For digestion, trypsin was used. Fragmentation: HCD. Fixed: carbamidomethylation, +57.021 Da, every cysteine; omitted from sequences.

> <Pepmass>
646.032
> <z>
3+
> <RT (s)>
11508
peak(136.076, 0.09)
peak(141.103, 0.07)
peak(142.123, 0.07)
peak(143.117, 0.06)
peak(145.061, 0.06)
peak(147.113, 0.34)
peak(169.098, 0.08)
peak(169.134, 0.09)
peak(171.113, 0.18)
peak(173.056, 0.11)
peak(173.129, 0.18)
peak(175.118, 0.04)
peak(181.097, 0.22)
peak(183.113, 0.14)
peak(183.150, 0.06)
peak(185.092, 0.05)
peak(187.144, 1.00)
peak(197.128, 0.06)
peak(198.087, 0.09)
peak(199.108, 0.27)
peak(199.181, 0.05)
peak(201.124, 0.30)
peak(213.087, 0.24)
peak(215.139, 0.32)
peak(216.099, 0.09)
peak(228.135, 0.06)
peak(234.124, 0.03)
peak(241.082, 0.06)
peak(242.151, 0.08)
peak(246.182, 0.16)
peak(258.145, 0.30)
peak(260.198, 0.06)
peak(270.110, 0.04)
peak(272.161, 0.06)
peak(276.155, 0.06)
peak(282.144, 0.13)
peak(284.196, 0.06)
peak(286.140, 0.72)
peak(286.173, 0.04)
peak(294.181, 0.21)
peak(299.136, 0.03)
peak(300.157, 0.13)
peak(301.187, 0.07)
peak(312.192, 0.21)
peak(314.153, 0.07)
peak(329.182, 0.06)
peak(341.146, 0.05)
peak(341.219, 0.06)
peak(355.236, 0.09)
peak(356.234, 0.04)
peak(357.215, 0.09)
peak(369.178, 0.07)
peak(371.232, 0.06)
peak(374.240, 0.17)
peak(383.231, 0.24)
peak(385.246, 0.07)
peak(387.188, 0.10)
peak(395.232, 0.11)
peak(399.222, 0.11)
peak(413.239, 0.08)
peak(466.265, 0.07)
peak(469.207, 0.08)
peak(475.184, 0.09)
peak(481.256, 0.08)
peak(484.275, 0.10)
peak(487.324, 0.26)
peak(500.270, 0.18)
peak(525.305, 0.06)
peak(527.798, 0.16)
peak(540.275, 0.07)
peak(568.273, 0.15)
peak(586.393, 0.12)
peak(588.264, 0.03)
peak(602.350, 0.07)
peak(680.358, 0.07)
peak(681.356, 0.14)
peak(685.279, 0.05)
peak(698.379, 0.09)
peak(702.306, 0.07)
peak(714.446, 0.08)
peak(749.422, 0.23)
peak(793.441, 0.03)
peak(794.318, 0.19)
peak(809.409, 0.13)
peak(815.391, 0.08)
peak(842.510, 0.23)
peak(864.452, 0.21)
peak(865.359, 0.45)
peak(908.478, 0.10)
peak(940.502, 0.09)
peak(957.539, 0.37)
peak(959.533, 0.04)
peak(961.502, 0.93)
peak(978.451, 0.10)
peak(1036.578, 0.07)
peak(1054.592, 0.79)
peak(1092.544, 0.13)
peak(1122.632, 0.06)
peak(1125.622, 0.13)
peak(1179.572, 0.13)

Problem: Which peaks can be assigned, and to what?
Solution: 1054.59 is y10; 286.14 is b3; 957.54 is y9; 147.11 is y1; 258.15 is a3; 487.32 is y4; 383.23 is internal PTIA; 842.51 is y8; 312.19 is internal ITP; 294.18 is internal ITP-H2O; 500.27 is b5; 374.24 is y3; 246.18 is y2; 527.80 is y10^2+; 568.27 is internal PN(deam)GAQV; 1125.62 is y11; 300.16 is internal TPT; 282.14 is internal TPT-H2O; 586.39 is y5; 173.06 is b2; 399.22 is b4; 940.50 is y9-NH3; 698.38 is b7; 357.22 is y3-NH3; 413.24 is internal ITPT; 469.21 is internal PN(deam)GAQ; 714.45 is y6; 385.25 is internal GLIT; 680.36 is b7-H2O; 341.22 is internal QVL; 284.20 is internal GLI; 371.23 is a4; 145.06 is a2; 341.15 is internal APN(deam)G; 270.11 is internal PN(deam)G; 793.44 is b8-H2O

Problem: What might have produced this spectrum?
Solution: DGLITPTIAPN(deam)GAQVLQVK
Conf.: confident, 99%

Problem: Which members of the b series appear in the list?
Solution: b2, b3, b4, b5 and b7.

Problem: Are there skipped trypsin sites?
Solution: No missed cleavages.

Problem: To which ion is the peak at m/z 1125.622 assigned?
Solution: You are looking at y11 at m/z 1125.622, which corresponds to the last 11 residues (APNGAQVLQVK), charge 1+.